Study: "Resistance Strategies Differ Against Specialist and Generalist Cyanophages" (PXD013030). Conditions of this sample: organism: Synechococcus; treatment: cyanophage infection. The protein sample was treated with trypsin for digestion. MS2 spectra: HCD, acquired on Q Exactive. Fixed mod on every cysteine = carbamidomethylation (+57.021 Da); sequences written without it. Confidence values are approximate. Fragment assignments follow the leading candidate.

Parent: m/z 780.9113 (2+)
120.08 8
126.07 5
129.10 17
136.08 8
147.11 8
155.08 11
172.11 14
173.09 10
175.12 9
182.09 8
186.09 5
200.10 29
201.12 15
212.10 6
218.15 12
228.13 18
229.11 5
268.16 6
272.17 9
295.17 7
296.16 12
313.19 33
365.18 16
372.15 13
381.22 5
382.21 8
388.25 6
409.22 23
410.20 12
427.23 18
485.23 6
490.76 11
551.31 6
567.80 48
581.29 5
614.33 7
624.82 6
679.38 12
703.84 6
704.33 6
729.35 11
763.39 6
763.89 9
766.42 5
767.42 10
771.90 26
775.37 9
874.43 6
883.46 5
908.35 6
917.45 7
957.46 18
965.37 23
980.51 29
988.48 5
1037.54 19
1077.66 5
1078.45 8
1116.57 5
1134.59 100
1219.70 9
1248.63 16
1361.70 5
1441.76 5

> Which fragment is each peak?
120.08: Imm-F, 129.10: y1-H2O, 136.08: Imm-Y, 147.11: y1, 155.08: int. PG, 172.11: a2, 182.09: b2-H2O, 200.10: b2, 201.12: y2-NH3, 212.10: int. NP, 218.15: y2, 228.13: int. LN, 295.17: b3-H2O, 296.16: b3-NH3, 313.19: b3, 382.21: int. LNPG, 388.25: y4, 409.22: b4-H2O, 410.20: b4-NH3, 427.23: b4, 490.76: y10++, 551.31: y5, 567.80: y12++, 624.82: y13++, 679.38: y7, 771.90: precursor-H2O++, 883.46: y9, 980.51: y10, 1037.54: y11, 1134.59: y12, 1248.63: y13, 1361.70: y14

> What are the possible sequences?
1. QALNPGPGFGAYGIAK	high, 99%

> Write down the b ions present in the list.
b2, b3 and b4.